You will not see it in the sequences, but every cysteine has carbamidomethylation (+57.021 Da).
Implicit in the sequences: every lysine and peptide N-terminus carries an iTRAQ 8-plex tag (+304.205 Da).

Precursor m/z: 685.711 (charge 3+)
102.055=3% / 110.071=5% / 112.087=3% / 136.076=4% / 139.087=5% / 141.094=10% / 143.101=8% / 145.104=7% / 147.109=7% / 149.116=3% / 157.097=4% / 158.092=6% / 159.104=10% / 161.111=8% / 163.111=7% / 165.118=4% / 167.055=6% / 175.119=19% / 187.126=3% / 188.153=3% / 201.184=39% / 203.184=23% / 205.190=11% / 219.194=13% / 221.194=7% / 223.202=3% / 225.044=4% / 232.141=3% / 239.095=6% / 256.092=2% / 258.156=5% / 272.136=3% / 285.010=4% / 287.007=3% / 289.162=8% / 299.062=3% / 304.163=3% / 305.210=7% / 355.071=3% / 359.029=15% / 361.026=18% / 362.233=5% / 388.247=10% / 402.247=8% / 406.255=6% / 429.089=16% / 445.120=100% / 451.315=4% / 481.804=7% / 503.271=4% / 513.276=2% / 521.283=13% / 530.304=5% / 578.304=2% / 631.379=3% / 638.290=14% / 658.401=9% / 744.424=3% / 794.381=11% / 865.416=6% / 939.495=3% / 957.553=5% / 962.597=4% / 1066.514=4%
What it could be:
1. TDGTDAIDKQLGGR (prob. 0.99)
PTMs: only the fixed ones; Elemental formula: C72[13C]14H147N25[15N]2O30; Calculated monoisotopic mass: 2054.1218 Da; Bonds covered: 11 of 13; Source protein: Similar to potassium channel tetramerisation domain containing 18 (Predicted), isoform CRA_a (Kctd18, A6IP46); Observed mass: 2054.111 Da
Annotation: imm R-NH3 at 112.087 | y1-NH3 at 158.092 | y1 at 175.119 | y2 at 232.141 | y3-NH3 at 272.136 | y3 at 289.162 | tag ion at 305.210 | y4 at 402.247 | b1 at 406.255 | y6++ at 481.804 | b2-H2O at 503.271 | y5-NH3 at 513.276 | b2 at 521.283 | y5 at 530.304 | b3 at 578.304 | y9++ at 631.379 | b5 at 794.381 | b6 at 865.416 | y6 at 962.597

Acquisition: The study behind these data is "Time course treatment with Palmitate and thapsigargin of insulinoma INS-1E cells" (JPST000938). Species: Rattus rattus. Sample details: material: INS-1E insulinoma cells; strain: INS-1E. Digestion of the proteins employed trypsin. Recorded with HCD fragmentation (instrument: LTQ Orbitrap Velos).